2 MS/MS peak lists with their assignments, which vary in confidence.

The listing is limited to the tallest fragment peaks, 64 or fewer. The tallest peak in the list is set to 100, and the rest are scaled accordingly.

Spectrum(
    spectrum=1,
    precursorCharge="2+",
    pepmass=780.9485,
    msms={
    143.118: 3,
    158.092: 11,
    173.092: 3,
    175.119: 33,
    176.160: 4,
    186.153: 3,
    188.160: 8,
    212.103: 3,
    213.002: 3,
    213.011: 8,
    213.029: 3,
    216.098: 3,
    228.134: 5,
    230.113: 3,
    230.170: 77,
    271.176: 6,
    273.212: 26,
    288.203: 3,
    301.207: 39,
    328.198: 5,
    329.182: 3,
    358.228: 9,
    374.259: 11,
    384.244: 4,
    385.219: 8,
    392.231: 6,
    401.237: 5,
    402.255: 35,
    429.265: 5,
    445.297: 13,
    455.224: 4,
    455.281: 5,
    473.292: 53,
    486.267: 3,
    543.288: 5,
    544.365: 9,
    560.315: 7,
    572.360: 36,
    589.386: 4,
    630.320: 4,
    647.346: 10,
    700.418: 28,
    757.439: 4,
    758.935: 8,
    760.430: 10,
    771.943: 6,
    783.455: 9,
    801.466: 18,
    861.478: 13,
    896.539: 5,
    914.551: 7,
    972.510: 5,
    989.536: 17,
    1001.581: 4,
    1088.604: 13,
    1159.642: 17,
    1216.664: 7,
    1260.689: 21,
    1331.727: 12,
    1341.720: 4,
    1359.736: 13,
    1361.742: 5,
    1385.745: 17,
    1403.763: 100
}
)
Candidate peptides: unassigned

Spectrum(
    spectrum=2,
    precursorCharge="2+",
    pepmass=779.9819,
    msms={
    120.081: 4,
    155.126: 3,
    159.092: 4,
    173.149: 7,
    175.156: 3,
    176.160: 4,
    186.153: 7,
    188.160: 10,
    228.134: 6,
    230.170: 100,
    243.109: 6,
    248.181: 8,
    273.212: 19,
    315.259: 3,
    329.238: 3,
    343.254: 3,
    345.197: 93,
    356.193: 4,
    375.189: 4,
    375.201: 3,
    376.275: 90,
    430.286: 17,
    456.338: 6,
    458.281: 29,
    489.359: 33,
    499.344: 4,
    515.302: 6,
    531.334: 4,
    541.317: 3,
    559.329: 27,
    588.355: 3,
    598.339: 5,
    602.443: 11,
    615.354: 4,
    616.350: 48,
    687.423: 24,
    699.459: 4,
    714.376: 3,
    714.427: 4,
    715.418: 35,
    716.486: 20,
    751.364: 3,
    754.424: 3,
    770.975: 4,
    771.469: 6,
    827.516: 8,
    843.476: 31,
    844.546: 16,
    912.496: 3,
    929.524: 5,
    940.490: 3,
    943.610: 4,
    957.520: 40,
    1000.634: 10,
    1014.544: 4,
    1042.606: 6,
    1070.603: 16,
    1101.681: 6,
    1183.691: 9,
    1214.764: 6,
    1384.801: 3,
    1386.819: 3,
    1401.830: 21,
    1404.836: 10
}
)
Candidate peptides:
#1 (tmt)-DLTGVQNLIK(tmt): 75%
Assigned peaks: 228.134 is internal VQ; 230.170 is intact tag; 243.109 is internal QN; 345.197 is b1; 356.193 is internal QNL; 376.275 is y1; 430.286 is a2; 458.281 is b2; 489.359 is y2; 531.334 is a3; 541.317 is b3-H2O; 559.329 is b3; 588.355 is a4; 598.339 is b4-H2O; 602.443 is y3; 616.350 is b4; 687.423 is a5; 699.459 is y4-NH3; 715.418 is b5; 716.486 is y4; 770.975 is prec-H2O++; 771.469 is prec-NH3++; 827.516 is y5-NH3; 843.476 is b6; 844.546 is y5; 929.524 is a7; 940.490 is b7-NH3; 943.610 is y6; 957.520 is b7; 1000.634 is y7; 1042.606 is a8; 1070.603 is b8; 1101.681 is y8; 1183.691 is b9; 1214.764 is y9

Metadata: The sample: organism: Eulimnogammarus verrucosus; material: whole body; setting: lake littoral, field collected. The protein sample was treated with trypsin for digestion. Measurements were performed with Q Exactive HF as the instrument. Peaks come from MaxQuant's processed lists, in which most multiply charged fragments are given as 1+.